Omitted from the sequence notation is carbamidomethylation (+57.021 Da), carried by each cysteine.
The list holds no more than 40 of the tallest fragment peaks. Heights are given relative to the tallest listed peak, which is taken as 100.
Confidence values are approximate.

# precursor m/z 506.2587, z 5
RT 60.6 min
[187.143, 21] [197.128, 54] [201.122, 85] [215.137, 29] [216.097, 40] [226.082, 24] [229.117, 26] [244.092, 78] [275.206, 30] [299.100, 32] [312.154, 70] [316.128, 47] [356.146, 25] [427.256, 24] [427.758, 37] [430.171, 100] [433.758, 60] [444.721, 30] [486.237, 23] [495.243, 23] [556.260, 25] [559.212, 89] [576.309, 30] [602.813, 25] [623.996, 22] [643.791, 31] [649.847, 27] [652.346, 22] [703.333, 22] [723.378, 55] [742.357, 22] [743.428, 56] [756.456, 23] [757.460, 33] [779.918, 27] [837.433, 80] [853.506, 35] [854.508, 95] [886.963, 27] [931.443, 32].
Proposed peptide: NEWEVPVDLFFHRDPEELKK (0.99)
Modifications: none
Theoretical neutral mass: 2526.2543 Da
Error: +1.1 ppm
Backbone bonds with an ion: 12 of 19
Species: Phaeodactylum tricornutum
Observed mass: 2526.257 Da
Peak labels: 275.21: y2 +KK, 743.43: y6, 576.31: y9++ +HRD, 649.85: y10++ +F, 723.38: y11++ +F, 779.92: y12++ +L, 837.43: y13++ +D, 886.96: y14++ +V, 624.00: y15+++ +P, 244.09: b2 +NE, 430.17: b3 +W, 559.21: b4 +E, 226.08: b2-H2O, 216.10: a2, 197.13: int VP, 201.12: int EV-CO, 229.12: int EV, 312.15: int PVD, 316.13: int EW, 356.15: int PEE, 556.26: int FHRD

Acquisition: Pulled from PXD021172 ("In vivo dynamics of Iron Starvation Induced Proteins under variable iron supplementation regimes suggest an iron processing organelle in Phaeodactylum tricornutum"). The sample originates from Phaeodactylum tricornutum. Conditions of this sample: material: cells. Proteolytic enzyme: trypsin. Recorded on Q Exactive Plus.